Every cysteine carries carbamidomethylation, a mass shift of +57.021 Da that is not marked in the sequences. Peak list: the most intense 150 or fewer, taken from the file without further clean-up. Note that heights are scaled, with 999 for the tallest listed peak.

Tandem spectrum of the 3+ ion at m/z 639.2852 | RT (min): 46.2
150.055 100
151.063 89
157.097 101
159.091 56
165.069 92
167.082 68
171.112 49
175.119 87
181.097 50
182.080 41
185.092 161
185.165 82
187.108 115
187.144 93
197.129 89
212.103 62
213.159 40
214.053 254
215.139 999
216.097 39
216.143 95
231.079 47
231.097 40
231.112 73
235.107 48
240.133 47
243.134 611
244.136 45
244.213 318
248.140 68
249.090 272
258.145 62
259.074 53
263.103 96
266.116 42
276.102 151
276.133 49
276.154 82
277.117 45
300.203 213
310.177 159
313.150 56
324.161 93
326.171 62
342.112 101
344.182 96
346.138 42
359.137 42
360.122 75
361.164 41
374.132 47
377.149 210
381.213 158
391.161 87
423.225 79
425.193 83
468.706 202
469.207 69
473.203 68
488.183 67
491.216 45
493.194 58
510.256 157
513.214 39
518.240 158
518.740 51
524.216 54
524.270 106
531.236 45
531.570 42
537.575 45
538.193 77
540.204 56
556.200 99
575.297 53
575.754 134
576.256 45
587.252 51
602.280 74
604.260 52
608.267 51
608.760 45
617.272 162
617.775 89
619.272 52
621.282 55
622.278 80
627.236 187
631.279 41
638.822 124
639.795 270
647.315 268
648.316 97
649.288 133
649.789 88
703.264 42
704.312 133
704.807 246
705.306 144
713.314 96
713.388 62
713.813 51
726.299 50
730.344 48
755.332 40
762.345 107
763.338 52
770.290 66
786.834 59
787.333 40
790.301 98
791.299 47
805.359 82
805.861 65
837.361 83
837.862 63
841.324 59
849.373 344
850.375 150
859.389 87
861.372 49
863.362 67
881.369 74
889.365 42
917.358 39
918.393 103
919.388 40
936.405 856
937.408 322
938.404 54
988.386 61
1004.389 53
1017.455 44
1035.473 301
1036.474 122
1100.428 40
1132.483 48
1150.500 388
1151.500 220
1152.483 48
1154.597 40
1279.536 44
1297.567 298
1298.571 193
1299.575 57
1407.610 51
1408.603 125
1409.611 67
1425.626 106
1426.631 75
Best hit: LETM[Oxidation]QFDVSSDHEAYK [99%]
Precursor error: +1.7 ppm | Backbone bonds with an ion: 13 of 15 | From protein: CCT-beta (EHI_103270, C4LVH2) | Protein's organism: Entamoeba histolytica | Measured neutral mass: 1914.834 Da | Order taken from the database: L1-E2, Y15-K16
Explained peaks:
215.139 a2
936.405 y8
243.134 b2
1150.500 y10
849.373 y7
937.408 y8 iso1
1035.473 y9
1297.567 y11
249.090 internal TM[Oxidation]
647.315 y5
704.807 y12-NH3++
1151.500 y10 iso1
377.149 internal TM[Oxidation]Q
468.706 y8++
1298.571 y11 iso1
310.177 y2
381.213 y3
518.240 y9++
510.256 y4
276.102 internal M[Oxidation]Q
850.375 y7 iso1
705.306 y12-NH3++ iso1
575.754 y10++
649.288 y11++
704.312 y12-H2O++
1408.603 y12-NH3
1036.474 y9 iso1
187.108 internal VS
762.345 y6
1425.626 y12
918.393 y8-H2O
648.316 y5 iso1
713.314 y12++
263.103 internal FD
344.182 b3
216.143 a2 iso1
324.161 y5++
649.789 y11++ iso1
391.161 internal QFD
425.193 y7++
837.361 y14++
805.359 y14-CH4SO++
538.193 internal M[Oxidation]QFD
1426.631 y12 iso1
881.369 b7
469.207 y8++ iso1
248.140 internal QF-CO
473.203 b4-H2O
1409.611 y12-NH3 iso1
863.362 b7-H2O
805.861 y14-CH4SO++ iso1
837.862 y14++ iso1
326.171 b3-H2O
786.834 y13++
1299.575 y11 iso2
938.404 y8 iso2
524.216 internal TM[Oxidation]QF
619.272 b5
713.813 y12++ iso1
518.740 y9++ iso1
1407.610 y12-H2O
276.133 internal QF
1132.483 y10-H2O
235.107 internal AY
231.079 internal TM[Oxidation]-H2O
244.136 b2 iso1
491.216 b4
576.256 y10++ iso1
1017.455 y9-H2O
359.137 internal TM[Oxidation]Q-H2O
787.333 y13++ iso1
919.388 y8-H2O iso1
231.097 internal ET

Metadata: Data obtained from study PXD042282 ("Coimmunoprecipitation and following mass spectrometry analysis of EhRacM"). Sample: Entamoeba histolytica HM-1:IMSS. Sample details: strain: HM-1:IMSS; material: trophozoites; genotype: empty vector (pEhEx-HA mock); treatment: DSP crosslinking; medium: BIS medium; extract: anti-HA co-immunoprecipitation eluate. The proteins had been digested by trypsin. Which instrument? Orbitrap Fusion Lumos.